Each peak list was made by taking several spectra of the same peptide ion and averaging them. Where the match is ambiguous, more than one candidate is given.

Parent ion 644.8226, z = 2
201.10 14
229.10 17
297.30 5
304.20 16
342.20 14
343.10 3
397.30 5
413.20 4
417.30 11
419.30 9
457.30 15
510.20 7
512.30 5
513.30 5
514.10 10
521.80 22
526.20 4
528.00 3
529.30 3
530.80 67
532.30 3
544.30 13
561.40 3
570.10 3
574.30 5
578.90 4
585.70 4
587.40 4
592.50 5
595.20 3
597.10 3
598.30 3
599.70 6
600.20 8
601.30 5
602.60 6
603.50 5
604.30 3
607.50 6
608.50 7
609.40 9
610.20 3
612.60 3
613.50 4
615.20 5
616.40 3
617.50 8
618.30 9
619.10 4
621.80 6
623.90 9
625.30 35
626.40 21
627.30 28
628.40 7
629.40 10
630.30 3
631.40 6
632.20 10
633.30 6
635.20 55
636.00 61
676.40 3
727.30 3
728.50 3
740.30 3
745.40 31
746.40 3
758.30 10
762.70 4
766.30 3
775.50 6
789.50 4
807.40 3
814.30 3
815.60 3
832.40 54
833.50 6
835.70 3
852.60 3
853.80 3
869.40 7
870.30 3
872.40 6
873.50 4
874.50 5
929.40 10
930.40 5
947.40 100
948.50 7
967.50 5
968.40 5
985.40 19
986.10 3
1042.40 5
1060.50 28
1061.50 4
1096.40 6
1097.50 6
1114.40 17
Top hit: DLLDSVDNLER (0.99)
Mods: none
Share of listed intensity explained: 59%
Source protein: GrpE protein homolog, mitochondrial (mge1, O43047)
Fragment assignments: 304.20 = y2 | 417.30 = y3 | 745.40 = y6 | 832.40 = y7 | 947.40 = y8 | 1060.50 = y9 | 530.80 = y9++ | 229.10 = b2 | 342.20 = b3 | 457.30 = b4 | 544.30 = b5 | 758.30 = b7 | 872.40 = b8 | 985.40 = b9 | 1114.40 = b10 | 929.40 = y8-H2O | 521.80 = y9-H2O++ | 526.20 = b5-H2O | 625.30 = b6-H2O | 740.30 = b7-H2O | 967.50 = b9-H2O | 968.40 = b9-NH3 | 1096.40 = b10-H2O | 201.10 = a2 | 636.00 = p-H2O++ | 746.40 = y6 isotope | 833.50 = y7 isotope | 873.50 = b8 isotope | 948.50 = y8 isotope | 1061.50 = y9 isotope

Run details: The sample derives from Schizosaccharomyces pombe. Dissociation method: CID. Expect fragment mass errors of up to 0.5 m/z.